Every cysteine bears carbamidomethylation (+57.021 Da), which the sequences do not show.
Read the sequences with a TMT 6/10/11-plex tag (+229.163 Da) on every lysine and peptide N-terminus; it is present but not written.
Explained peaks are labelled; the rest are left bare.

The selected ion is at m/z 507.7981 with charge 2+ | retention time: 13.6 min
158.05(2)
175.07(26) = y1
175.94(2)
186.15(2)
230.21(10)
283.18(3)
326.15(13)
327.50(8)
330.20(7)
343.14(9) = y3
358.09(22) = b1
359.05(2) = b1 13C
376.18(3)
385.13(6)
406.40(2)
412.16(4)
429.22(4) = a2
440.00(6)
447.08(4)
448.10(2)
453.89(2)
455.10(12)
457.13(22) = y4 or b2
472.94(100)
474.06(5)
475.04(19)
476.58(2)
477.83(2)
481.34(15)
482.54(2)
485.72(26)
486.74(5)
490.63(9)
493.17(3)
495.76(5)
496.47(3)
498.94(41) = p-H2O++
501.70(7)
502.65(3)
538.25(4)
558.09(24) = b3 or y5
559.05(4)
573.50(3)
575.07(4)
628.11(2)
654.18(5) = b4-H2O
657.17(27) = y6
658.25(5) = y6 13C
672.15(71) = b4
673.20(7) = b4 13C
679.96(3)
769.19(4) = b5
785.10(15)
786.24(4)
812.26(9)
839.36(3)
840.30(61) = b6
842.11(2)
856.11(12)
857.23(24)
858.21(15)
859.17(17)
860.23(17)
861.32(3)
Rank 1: QVTNPAR
Estimated confidence: 0.90
Mods: only the fixed ones
Formula: C40[13C]4H76N13[15N]O13
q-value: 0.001
Protein: Sphingomyelin phosphodiesterase 4 (Smpd4, Q6ZPR5)
Protein's organism: Mus musculus
Measured neutral mass: 1013.582 Da
Order not fixed by the main ion series: V2-N4

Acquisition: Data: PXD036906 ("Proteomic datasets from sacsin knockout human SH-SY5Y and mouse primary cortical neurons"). Sample from Mus musculus. Cleavage enzyme: trypsin. The technique used to fragment the peptides was CID. The fragment scans are low resolution (about ±0.5 m/z).